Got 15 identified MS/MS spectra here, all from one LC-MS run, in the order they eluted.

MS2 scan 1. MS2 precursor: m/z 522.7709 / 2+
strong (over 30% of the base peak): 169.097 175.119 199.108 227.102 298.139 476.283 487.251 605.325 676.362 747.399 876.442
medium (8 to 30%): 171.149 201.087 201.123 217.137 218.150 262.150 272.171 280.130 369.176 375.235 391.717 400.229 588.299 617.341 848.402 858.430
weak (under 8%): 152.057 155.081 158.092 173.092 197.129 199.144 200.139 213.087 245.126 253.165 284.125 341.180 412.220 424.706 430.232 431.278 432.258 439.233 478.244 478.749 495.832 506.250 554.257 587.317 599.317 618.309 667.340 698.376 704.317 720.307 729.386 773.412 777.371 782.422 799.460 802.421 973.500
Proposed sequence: APEAAETLSR
Chance of being right: 0.99
Modified residues: none
Mass error: +2.4 ppm
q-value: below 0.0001
From protein: AAA+ ATPase domain-containing protein (SPO2646, Q5LQ50)
Taxon: Ruegeria pomeroyi
Assignments: {"158.092": "y1-NH3", "169.097": "b2", "173.092": "internal-EA-CO", "175.119": "y1", "199.108": "internal-PE-CO", "201.087": "internal-EA", "201.123": "internal-LS", "227.102": "internal-PE", "245.126": "y2-NH3", "262.150": "y2", "280.130": "b3-H2O", "298.139": "b3", "341.180": "a4", "369.176": "b4", "375.235": "y3", "476.283": "y4", "478.244": "y9-H2O 2+", "478.749": "y9-H2O 2+ M+1", "487.251": "y9 2+", "587.317": "y5-H2O", "588.299": "y5-NH3", "605.325": "y5", "676.362": "y6", "729.386": "y7-H2O", "747.399": "y7", "858.430": "y8-H2O", "876.442": "y8", "973.500": "y9"}

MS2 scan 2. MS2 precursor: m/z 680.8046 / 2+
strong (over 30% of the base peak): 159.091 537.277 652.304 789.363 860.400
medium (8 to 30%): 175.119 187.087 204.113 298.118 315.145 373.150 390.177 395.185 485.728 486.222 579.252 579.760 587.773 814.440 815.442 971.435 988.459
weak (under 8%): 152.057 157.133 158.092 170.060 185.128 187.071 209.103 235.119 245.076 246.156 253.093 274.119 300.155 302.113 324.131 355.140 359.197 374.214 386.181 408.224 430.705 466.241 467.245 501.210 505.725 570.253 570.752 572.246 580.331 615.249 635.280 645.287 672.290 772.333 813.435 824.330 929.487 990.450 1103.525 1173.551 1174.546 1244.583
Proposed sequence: ADWQAHDYQAR
Chance of being right: 0.99
Modified residues: none
Mass error: -0.7 ppm
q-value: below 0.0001
From protein: Oxidoreductase probably involved in sulfite reduction (SPO2636, Q5LQ60)
Taxon: Ruegeria pomeroyi
Assignments: {"158.092": "y1-NH3", "159.091": "W immonium", "175.119": "y1", "187.071": "b2", "209.103": "internal-AH", "246.156": "y2", "253.093": "internal-HD", "274.119": "internal-DW-CO", "302.113": "internal-DW", "315.145": "internal-WQ", "324.131": "internal-AHD", "355.140": "b3-H2O", "373.150": "b3", "374.214": "y3", "386.181": "y6-H2O 2+", "395.185": "y6 2+", "430.705": "y7 2+", "485.728": "y8-H2O 2+", "486.222": "y8-NH3 2+", "501.210": "b4", "537.277": "y4", "572.246": "b5", "587.773": "y9 2+", "635.280": "y5-NH3", "645.287": "y10 2+", "652.304": "y5", "672.290": "p-NH3 2+", "772.333": "y6-NH3", "789.363": "y6", "824.330": "b7", "860.400": "y7", "971.435": "y8-NH3", "988.459": "y8", "1174.546": "y9"}

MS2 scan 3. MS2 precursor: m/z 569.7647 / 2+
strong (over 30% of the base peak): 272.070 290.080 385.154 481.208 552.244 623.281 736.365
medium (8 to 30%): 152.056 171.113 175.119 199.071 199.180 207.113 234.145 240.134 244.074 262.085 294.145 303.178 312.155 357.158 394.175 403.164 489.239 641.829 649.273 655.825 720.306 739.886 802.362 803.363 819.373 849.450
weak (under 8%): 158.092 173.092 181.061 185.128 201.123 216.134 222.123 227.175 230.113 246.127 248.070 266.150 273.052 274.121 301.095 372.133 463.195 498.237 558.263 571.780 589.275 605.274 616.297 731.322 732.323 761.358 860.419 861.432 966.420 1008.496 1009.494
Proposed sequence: EC[Carbamidomethyl]LIAASC[Carbamidomethyl]SK
Chance of being right: 0.99
Modified residues: carbamidomethylation on C2 and carbamidomethylation on C8
Mass error: -0.9 ppm
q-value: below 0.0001
From protein: Aromatic amino acid aminotransferase (tyrB, Q5LM44)
Taxon: Ruegeria pomeroyi
Assignments: {"185.128": "internal-IA", "199.180": "internal-LI-CO", "216.134": "y2-H2O", "227.175": "internal-LI", "230.113": "internal-AAS", "234.145": "y2", "246.127": "internal-C[Carbamidomethyl]L-CO", "248.070": "internal-SC[Carbamidomethyl]", "262.085": "a2", "272.070": "b2-H2O", "274.121": "internal-C[Carbamidomethyl]L", "290.080": "b2", "385.154": "b3-H2O", "394.175": "y3", "403.164": "b3", "463.195": "y4-H2O", "481.208": "y4", "498.237": "b4-H2O", "552.244": "y5", "605.274": "y6-H2O", "623.281": "y6", "736.365": "y7", "849.450": "y8"}

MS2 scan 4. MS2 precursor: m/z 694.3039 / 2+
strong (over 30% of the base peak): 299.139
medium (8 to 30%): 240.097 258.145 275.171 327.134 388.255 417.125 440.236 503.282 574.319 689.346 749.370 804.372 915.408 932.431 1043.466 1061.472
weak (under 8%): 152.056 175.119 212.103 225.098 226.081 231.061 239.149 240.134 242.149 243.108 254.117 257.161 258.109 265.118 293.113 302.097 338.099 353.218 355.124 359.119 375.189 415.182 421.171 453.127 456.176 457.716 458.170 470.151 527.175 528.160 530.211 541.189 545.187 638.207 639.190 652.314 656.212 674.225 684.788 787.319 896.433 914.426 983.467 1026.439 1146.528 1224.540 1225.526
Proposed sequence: YYEQDDADLQK
Chance of being right: 0.99
Modified residues: none
Mass error: -0.5 ppm
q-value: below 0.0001
From protein: Lipoprotein, putative (SPO0304, Q5LX94)
Taxon: Ruegeria pomeroyi
Assignments: {"231.061": "internal-DD", "240.097": "internal-EQ-H2O", "242.149": "internal-LQ", "257.161": "y2-H2O", "258.109": "internal-EQ", "258.145": "y2-NH3", "265.118": "internal-YE-CO", "275.171": "y2", "293.113": "internal-YE", "299.139": "a2", "302.097": "internal-DDA", "327.134": "b2", "359.119": "internal-QDD", "388.255": "y3", "415.182": "internal-DADL", "417.125": "internal-DDAD", "421.171": "internal-YEQ", "456.176": "b3", "457.716": "y8-H2O 2+", "503.282": "y4", "574.319": "y5", "689.346": "y6", "804.372": "y7", "914.426": "y8-H2O", "915.408": "y8-NH3", "932.431": "y8", "1043.466": "y9-H2O", "1061.472": "y9", "1224.540": "y10"}

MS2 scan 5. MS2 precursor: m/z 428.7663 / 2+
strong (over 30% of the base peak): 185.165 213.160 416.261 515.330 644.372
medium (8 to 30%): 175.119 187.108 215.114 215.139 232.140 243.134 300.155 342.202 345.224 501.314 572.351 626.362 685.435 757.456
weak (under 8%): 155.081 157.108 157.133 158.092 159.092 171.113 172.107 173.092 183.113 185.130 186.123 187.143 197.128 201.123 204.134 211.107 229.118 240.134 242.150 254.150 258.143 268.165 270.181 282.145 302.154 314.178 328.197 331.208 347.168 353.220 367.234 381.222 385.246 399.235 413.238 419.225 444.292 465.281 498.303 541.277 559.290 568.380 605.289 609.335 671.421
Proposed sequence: VLEVAIGR
Chance of being right: 0.99
Modified residues: none
Mass error: +0.3 ppm
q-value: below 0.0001
From protein: DNA-binding protein, putative (SPO1583, Q5LT31)
Taxon: Ruegeria pomeroyi
Assignments: {"157.108": "y1-H2O", "157.133": "internal-AI-CO", "158.092": "y1-NH3", "171.113": "internal-VA", "175.119": "y1", "185.130": "internal-AI", "185.165": "a2", "201.123": "internal-EV-CO", "211.107": "internal-EV-H2O", "213.160": "b2", "215.114": "y2-NH3", "215.139": "internal-LE-CO", "229.118": "internal-EV", "232.140": "y2", "242.150": "internal-AIG", "243.134": "internal-LE", "282.145": "internal-EVA-H2O", "300.155": "internal-EVA", "314.178": "y6-NH3 2+", "328.197": "y3-NH3", "342.202": "b3", "345.224": "y3", "399.235": "y4-NH3", "413.238": "internal-LEVA", "416.261": "y4", "498.303": "y5-NH3", "515.330": "y5", "626.362": "y6-H2O", "644.372": "y6", "757.456": "y7"}

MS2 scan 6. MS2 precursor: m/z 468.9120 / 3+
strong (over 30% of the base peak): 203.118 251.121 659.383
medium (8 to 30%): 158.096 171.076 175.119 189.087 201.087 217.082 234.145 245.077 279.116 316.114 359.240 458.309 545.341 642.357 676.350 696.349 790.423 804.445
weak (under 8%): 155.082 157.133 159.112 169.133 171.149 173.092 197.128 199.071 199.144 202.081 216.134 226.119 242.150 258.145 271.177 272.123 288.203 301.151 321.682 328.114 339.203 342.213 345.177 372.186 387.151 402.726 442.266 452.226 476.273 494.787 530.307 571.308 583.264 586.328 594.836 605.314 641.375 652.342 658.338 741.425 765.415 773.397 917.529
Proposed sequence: TDEAAIKAELESK
Chance of being right: 0.99
Modified residues: none
Mass error: -0.2 ppm
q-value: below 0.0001
From protein: D-xylose-binding periplasmic protein (xylF, Q5LV41)
Taxon: Ruegeria pomeroyi
Assignments: {"173.092": "y3-H2O 2+", "189.087": "a2", "199.071": "b2-H2O", "216.134": "y2-H2O", "217.082": "b2", "234.145": "y2", "272.123": "internal-EAA", "316.114": "internal-DEA", "328.114": "b3-H2O", "345.177": "y3-H2O", "387.151": "internal-DEAA", "402.726": "y7 2+", "442.266": "internal-IKAE", "476.273": "y4", "494.787": "y9 2+", "530.307": "y10 2+", "605.314": "y5", "652.342": "y12 2+", "658.338": "y6-H2O", "676.350": "y6", "804.445": "y7", "917.529": "y8"}

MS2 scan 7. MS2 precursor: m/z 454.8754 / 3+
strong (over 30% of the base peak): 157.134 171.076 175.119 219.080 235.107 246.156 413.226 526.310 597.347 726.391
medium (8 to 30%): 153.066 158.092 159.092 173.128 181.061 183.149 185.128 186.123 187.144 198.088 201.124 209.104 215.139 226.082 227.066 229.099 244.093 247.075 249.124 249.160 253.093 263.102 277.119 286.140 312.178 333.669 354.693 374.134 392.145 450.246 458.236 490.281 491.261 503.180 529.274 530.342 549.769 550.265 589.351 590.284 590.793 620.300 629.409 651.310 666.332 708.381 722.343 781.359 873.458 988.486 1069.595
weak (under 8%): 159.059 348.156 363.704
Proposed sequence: DMQDFEALTHR
Chance of being right: 0.99
Modified residues: none
Mass error: +0.7 ppm
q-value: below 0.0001
From protein: Transcriptional regulator, AsnC family (SPO2189, Q5LRE1)
Taxon: Ruegeria pomeroyi
Assignments: {"158.092": "y1-NH3", "175.119": "y1", "219.080": "a2", "247.075": "b2", "312.178": "y2", "348.156": "internal-FEA", "354.693": "y6-H2O 2+", "374.134": "internal-DFE-H2O", "392.145": "internal-DFE", "413.226": "y3", "526.310": "y4", "549.769": "y9-H2O 2+", "550.265": "y9-NH3 2+", "597.347": "y5", "708.381": "y6-H2O", "726.391": "y6", "873.458": "y7", "988.486": "y8"}
Likely also present: ALGDLLDHAPDAR, 3+, precursor 455.24. Ions: b2 185.128, y2 246.156, y4 458.236, y5 529.274, y6 666.332, y7 781.359

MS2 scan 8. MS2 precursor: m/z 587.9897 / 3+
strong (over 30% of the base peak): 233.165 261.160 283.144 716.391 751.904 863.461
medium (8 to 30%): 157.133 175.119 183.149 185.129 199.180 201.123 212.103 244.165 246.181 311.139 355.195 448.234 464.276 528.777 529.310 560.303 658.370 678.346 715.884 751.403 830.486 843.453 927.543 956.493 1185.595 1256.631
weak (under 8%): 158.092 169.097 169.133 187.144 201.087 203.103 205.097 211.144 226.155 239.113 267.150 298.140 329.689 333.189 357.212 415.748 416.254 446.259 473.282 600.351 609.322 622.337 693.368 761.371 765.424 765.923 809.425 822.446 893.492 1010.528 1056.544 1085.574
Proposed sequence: FLAPVRPGDTVYAEVK
Chance of being right: 0.90
Modified residues: none
Mass error: +0.7 ppm
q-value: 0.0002
From protein: MaoC domain protein (SPO3152, Q5LNQ1)
Taxon: Ruegeria pomeroyi
Assignments: {"233.165": "a2", "246.181": "y2", "261.160": "b2", "357.212": "y3-H2O", "446.259": "y4", "609.322": "y5", "715.884": "y13 2+", "751.403": "y14 2+", "751.904": "y14 2+ M+1"}

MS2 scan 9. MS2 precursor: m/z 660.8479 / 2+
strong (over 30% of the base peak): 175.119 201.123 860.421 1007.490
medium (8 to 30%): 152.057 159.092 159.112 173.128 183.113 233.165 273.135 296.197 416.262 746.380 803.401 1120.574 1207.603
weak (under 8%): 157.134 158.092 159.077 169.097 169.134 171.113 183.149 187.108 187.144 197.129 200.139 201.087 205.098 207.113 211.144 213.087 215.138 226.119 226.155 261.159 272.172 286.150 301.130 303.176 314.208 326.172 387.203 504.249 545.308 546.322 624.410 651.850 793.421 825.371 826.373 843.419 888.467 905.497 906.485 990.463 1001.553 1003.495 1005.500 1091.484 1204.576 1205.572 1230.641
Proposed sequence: LSIFGGSNEIQR
Chance of being right: 0.99
Modified residues: none
Mass error: -1.6 ppm
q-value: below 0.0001
From protein: Acyl-CoA dehydrogenase family protein (SPO0774, Q5LVC8)
Taxon: Ruegeria pomeroyi
Assignments: {"158.092": "y1-NH3", "173.128": "a2", "175.119": "y1", "183.113": "b2-H2O", "201.123": "b2", "205.098": "internal-FG", "233.165": "internal-IF-CO", "261.159": "internal-IF", "286.150": "y2-NH3", "296.197": "b3-H2O", "303.176": "y2", "314.208": "b3", "416.262": "y3", "504.249": "y9 2+", "545.308": "y4", "651.850": "p-H2O 2+", "746.380": "y6", "803.401": "y7", "860.421": "y8", "990.463": "y9-NH3", "1007.490": "y9", "1120.574": "y10", "1207.603": "y11"}

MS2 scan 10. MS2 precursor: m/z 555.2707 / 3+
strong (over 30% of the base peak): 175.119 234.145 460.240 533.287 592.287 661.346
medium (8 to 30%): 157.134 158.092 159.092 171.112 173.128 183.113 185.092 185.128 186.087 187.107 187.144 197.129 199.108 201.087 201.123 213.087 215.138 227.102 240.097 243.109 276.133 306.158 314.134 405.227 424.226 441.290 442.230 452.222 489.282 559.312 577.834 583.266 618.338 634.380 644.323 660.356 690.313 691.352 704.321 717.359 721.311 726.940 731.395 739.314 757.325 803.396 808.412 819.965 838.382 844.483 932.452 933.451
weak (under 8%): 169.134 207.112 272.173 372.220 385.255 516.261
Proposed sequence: SLNHMSSVFQQVMR
Chance of being right: 0.99
Modified residues: none
Mass error: -4.1 ppm
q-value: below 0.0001
From protein: Aminotransferase family protein (SPO1370, Q5LTP3)
Taxon: Ruegeria pomeroyi
Assignments: {"158.092": "y1-NH3", "173.128": "a2", "175.119": "y1", "183.113": "b2-H2O", "201.123": "b2", "306.158": "y2", "405.227": "y3", "452.222": "b4", "516.261": "y4-NH3", "533.287": "y4", "583.266": "b5", "644.323": "y5-NH3", "661.346": "y5", "739.314": "b7-H2O", "757.325": "b7", "808.412": "y6", "838.382": "b8-H2O"}

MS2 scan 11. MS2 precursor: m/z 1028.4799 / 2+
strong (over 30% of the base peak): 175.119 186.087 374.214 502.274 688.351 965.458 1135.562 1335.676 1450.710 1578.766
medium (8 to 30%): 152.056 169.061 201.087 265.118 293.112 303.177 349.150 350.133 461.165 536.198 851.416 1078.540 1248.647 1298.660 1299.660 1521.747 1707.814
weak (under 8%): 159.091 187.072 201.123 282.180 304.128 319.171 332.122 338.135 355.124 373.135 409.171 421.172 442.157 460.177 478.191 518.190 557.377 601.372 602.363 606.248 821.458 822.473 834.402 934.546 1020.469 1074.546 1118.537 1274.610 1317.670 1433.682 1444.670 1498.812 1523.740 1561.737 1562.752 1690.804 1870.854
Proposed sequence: GQYEGADSLGLNYWQAQR
Chance of being right: 0.99
Modified residues: none
Mass error: +0.3 ppm
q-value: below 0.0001
From protein: Glutamate/glutamine/aspartate/asparagine ABC transporter, permease protein (SPO0521, Q5LW22)
Taxon: Ruegeria pomeroyi
Assignments: {"159.091": "W immonium", "169.061": "b2-NH3", "175.119": "y1", "186.087": "b2", "187.072": "internal-EG", "201.123": "internal-SL", "265.118": "internal-YE-CO", "293.112": "internal-YE", "303.177": "y2", "332.122": "b3-NH3", "349.150": "b3", "350.133": "internal-YEG", "373.135": "internal-EGAD", "374.214": "y3", "421.172": "internal-QYE", "460.177": "b4-H2O", "461.165": "b4-NH3", "478.191": "b4", "502.274": "y4", "518.190": "b5-NH3", "606.248": "b6", "688.351": "y5", "851.416": "y6", "965.458": "y7", "1078.540": "y8", "1118.537": "y9-NH3", "1135.562": "y9", "1248.647": "y10", "1317.670": "y11-H2O", "1335.676": "y11", "1433.682": "y12-NH3", "1450.710": "y12", "1521.747": "y13", "1561.737": "y14-NH3", "1578.766": "y14", "1707.814": "y15", "1870.854": "y16"}

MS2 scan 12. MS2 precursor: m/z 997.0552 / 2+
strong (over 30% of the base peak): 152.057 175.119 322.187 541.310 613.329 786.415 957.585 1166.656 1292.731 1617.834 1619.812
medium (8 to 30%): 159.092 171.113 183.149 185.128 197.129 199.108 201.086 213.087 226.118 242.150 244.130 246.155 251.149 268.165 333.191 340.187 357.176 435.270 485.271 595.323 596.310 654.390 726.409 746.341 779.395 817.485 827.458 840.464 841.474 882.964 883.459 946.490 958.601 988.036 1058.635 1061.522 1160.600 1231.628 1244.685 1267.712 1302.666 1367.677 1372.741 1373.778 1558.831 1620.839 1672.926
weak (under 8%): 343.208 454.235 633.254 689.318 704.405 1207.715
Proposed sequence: AGIDKQITPGILPIENWK
Chance of being right: 0.90
Modified residues: none
Mass error: -4.3 ppm
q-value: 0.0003
From protein: Methylenetetrahydrofolate reductase (metF, Q5LP36)
Taxon: Ruegeria pomeroyi
Assignments: {"159.092": "W immonium", "242.150": "b3", "268.165": "internal-PGI", "333.191": "y2", "340.187": "internal-PIE", "357.176": "b4", "485.271": "b5", "595.323": "b6-H2O", "596.310": "b6-NH3", "613.329": "b6", "726.409": "b7", "786.415": "y6", "827.458": "b8", "988.036": "p-H2O 2+", "1166.656": "y10", "1207.715": "b12", "1267.712": "y11"}

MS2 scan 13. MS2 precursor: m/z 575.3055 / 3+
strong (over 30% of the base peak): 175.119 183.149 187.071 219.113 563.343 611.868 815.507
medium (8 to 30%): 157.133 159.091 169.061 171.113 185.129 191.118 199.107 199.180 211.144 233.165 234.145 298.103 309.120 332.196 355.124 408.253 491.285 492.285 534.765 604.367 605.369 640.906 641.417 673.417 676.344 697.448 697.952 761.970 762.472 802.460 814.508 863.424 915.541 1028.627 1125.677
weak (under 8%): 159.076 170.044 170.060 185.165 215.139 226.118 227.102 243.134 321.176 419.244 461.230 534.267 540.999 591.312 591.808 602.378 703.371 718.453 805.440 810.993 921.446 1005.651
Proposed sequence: EGEGEPPLLEAWLKR
Chance of being right: 0.99
Modified residues: none
Mass error: +0.3 ppm
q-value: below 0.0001
From protein: Uncharacterized protein (SPO1964, Q5LS06)
Taxon: Ruegeria pomeroyi
Assignments: {"159.076": "a2", "159.091": "W immonium", "169.061": "b2-H2O", "175.119": "y1", "187.071": "b2", "298.103": "b3-H2O", "355.124": "b4-H2O", "563.343": "y9 2+", "602.378": "y4", "611.868": "y10 2+", "673.417": "y5", "802.460": "y6", "915.541": "y7", "1028.627": "y8", "1125.677": "y9"}

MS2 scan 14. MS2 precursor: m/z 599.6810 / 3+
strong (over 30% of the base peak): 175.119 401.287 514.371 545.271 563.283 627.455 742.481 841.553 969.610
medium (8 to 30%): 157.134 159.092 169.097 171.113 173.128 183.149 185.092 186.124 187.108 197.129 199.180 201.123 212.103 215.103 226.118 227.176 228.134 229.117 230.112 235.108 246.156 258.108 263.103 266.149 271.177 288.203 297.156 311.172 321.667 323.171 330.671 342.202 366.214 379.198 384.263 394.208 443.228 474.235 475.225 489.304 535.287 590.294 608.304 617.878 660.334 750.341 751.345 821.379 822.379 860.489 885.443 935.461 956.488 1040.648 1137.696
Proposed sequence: QTVYAPPAGAVDLLLIR
Chance of being right: 0.99
Modified residues: none
Mass error: +0.9 ppm
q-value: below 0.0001
From protein: Phosphoglycerate mutase family protein (SPO1970, Q5LS00)
Taxon: Ruegeria pomeroyi
Assignments: {"169.097": "internal-AP", "171.113": "internal-AV", "173.128": "internal-TV-CO", "175.119": "y1", "187.108": "internal-VD-CO", "199.180": "internal-LL-CO", "201.123": "internal-TV", "212.103": "b2-H2O", "215.103": "internal-VD", "226.118": "internal-PAG", "227.176": "internal-LL", "228.134": "internal-GAV", "229.117": "internal-DL", "230.112": "b2", "235.108": "internal-YA", "266.149": "internal-APP", "271.177": "y2-NH3", "288.203": "y2", "297.156": "internal-PAGA", "311.172": "b3-H2O", "323.171": "internal-PPAG", "342.202": "internal-DLL", "384.263": "y3-NH3", "394.208": "internal-PPAGA", "401.287": "y3", "474.235": "b4-H2O", "514.371": "y4", "535.287": "a5", "545.271": "b5-H2O", "563.283": "b5", "617.878": "y12 2+", "627.455": "y5", "660.334": "b6", "742.481": "y6", "841.553": "y7", "885.443": "b9", "956.488": "b10", "969.610": "y9", "1040.648": "y10", "1137.696": "y11"}

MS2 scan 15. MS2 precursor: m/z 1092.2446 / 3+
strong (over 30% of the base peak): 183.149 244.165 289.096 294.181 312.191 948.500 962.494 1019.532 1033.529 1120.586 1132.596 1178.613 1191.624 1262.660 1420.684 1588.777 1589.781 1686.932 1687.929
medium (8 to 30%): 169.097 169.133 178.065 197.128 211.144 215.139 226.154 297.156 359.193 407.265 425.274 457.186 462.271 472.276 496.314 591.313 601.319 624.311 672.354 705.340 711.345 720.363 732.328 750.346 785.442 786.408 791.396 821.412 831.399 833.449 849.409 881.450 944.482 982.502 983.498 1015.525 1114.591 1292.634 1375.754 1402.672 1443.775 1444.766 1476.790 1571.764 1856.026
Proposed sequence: ELGPDTHVIAVC[Carbamidomethyl]QPAPLTLAATAYLAELDPK
Chance of being right: 0.90
Modified residues: carbamidomethylation on C12
Mass error: +5.0 ppm
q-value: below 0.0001
From protein: Polyhydroxyalkanoate depolymerase, intracellular (phaZ, Q5LTW9)
Taxon: Ruegeria pomeroyi
Assignments: {"169.097": "internal-PA", "183.149": "internal-PL-CO", "211.144": "internal-PL", "215.139": "a2", "226.154": "y2-H2O", "244.165": "y2", "289.096": "internal-C[Carbamidomethyl]Q", "294.181": "internal-PLT-H2O", "297.156": "internal-QPA", "312.191": "internal-PLT", "359.193": "y3", "425.274": "internal-PLTL", "457.186": "internal-C[Carbamidomethyl]QPA", "472.276": "y4", "496.314": "internal-PLTLA", "601.319": "y5", "672.354": "y6", "732.328": "b7-H2O", "750.346": "b7", "785.442": "y7", "821.412": "a8", "831.399": "b8-H2O", "849.409": "b8", "944.482": "b9-H2O", "948.500": "y8", "962.494": "b9", "1015.525": "b10-H2O", "1019.532": "y9", "1033.529": "b10", "1114.591": "b11-H2O", "1120.586": "y10", "1132.596": "b11", "1191.624": "y11", "1262.660": "y12", "1292.634": "b12", "1375.754": "y13", "1402.672": "b13-H2O", "1420.684": "b13", "1476.790": "y14", "1571.764": "b15-NH3", "1588.777": "b15", "1589.781": "b15 M+1", "1686.932": "y16", "1687.929": "y16 M+1"}

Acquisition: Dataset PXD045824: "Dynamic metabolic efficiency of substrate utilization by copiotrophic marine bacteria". The study covers Alteromonas macleodii and Ruegeria pomeroyi DSS-3. The sample: strain: DSS-3; material: cells; medium: glucose + acetate. The protease here was trypsin. Mass spectrometer used: Orbitrap Fusion.